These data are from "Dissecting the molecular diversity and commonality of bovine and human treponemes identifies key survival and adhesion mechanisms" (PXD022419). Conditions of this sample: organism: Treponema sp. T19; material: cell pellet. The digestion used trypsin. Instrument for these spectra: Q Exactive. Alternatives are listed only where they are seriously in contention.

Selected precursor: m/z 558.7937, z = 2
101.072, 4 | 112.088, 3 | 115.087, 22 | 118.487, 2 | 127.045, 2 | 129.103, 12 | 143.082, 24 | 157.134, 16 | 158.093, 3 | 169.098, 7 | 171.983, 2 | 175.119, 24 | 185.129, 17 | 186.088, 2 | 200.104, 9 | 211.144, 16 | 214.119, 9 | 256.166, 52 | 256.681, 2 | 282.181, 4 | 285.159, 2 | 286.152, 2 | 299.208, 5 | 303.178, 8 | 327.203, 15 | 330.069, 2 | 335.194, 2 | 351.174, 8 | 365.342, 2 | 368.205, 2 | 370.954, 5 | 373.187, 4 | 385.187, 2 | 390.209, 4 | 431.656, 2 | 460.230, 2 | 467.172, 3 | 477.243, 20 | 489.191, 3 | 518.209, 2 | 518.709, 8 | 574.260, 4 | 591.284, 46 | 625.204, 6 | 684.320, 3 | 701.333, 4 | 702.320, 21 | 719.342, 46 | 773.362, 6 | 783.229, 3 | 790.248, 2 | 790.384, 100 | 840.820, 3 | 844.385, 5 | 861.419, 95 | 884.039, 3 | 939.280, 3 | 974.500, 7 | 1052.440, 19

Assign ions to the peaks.
* 175.119 = y1+ +R
* 303.178 = y3+ +GA
* 390.209 = y4+ +S
* 477.243 = y5+ +S
* 591.284 = y6+ +N
* 719.342 = y7+ +Q
* 790.384 = y8+ +A
* 861.419 = y9+ +A
* 974.500 = y10+ +L
* 143.082 = b2+ +AA
* 256.166 = b3+ +L
* 327.203 = b4+ +A
* 158.093 = y1-NH3+
* 286.152 = y3-NH3+
* 373.187 = y4-NH3+
* 574.260 = y6-NH3+
* 701.333 = y7-H2O+
* 702.320 = y7-NH3+
* 351.174 = y7-H2O++
* 773.362 = y8-NH3+
* 844.385 = y9-NH3+
* 115.087 = a2+
* 299.208 = a4+
* 157.134 = int. AL-CO
* 185.129 = int. AL
* 200.104 = int. AQ
* 385.187 = int. AAQN
* 101.072 = imm Q
* 112.088 = imm R-NH3

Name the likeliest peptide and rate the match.
- AALAAQNSSGAR	99%

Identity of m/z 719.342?
The signal at m/z 719.342 is annotated y7+: the last 7 residues (QNSSGAR), charge 1+.

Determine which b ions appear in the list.
b2, b3 and b4.

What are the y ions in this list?
y1, y3, y4, y5, y6, y7, y8, y9 and y10.